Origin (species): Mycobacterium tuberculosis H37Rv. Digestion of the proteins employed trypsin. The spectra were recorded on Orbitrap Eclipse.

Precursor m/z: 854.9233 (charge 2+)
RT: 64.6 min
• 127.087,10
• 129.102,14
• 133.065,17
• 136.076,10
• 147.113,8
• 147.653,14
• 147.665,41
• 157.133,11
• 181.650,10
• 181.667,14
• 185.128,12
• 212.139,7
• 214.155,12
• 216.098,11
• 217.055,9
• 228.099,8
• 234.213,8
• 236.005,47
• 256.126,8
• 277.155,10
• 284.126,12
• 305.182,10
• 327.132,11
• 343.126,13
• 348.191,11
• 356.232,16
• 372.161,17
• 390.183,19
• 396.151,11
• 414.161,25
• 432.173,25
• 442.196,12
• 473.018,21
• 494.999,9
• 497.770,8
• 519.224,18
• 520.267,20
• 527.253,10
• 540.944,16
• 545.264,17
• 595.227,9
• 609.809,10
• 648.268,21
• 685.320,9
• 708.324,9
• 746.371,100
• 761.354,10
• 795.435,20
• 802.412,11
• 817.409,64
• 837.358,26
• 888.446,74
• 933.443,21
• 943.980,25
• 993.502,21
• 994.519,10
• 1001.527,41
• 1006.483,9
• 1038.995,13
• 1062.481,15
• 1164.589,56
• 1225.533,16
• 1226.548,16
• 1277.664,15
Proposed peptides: {"ADSSAIYLAAPESQTGK": "high"}
Theoretical neutral mass: 1707.8315 Da
Mass error: +0.3 ppm
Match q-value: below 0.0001
Protein: Phosphate acetyltransferase (pta, P9WHP1)
Position in protein: 2-18
Species: Mycobacterium tuberculosis
Precursor neutral mass: 1707.832 Da
Stretches of unproven order: A1-A5, P11-E12, S13-Q14, T15-G16
Peaks accounted for: 147.113 is y1 | 305.182 is y3 | 520.267 is y5 | 746.371 is y7 | 817.409 is y8 | 888.446 is y9 | 1001.527 is y10 | 1164.589 is y11 | 1277.664 is y12 | 432.173 is b5 | 545.264 is b6 | 708.324 is b7 | 129.102 is y1-H2O | 343.126 is b4-H2O | 414.161 is b5-H2O | 527.253 is b6-H2O | 157.133 is int. AI-CO | 185.128 is int. AI | 216.098 is int. SQ | 277.155 is int. IY | 348.191 is int. AIY | 442.196 is int. PESQ | 136.076 is immonium Y